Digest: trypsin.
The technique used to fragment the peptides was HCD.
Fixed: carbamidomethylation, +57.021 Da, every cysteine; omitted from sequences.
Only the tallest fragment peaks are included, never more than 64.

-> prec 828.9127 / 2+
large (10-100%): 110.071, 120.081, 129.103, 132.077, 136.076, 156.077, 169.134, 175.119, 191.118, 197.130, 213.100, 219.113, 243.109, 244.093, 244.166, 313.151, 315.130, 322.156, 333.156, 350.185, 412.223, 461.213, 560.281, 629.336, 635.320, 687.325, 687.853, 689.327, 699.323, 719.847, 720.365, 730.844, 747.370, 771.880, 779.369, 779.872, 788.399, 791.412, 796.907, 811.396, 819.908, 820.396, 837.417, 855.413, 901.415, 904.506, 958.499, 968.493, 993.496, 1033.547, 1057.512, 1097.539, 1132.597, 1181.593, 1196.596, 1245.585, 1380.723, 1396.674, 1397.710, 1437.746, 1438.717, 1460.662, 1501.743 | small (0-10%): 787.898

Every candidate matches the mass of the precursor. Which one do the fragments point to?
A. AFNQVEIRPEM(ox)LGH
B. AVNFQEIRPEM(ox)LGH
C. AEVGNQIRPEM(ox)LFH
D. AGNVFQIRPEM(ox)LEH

A
Matching the b and y ions to the spectrum gives 16 for A, 10 for B, 2 for C and 3 for D.

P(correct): 99%
Matched peaks: {"110.07": "imm. H", "120.08": "imm. F", "156.08": "y1", "191.12": "a2", "213.10": "y2", "219.11": "b2", "333.16": "b3", "461.21": "b4", "560.28": "b5", "689.33": "b6", "699.32": "y6", "719.85": "y12++", "791.41": "y7-CH4SO", "796.91": "parent-CH4SO++", "819.91": "parent-H2O++", "820.40": "parent-NH3++", "837.42": "y7-H2O", "855.41": "y7", "958.50": "b8", "968.49": "y8", "1033.55": "y9-CH4SO", "1097.54": "y9", "1196.60": "y10", "1380.72": "b12-CH4SO", "1437.75": "b13-CH4SO", "1438.72": "y12", "1501.74": "b13"}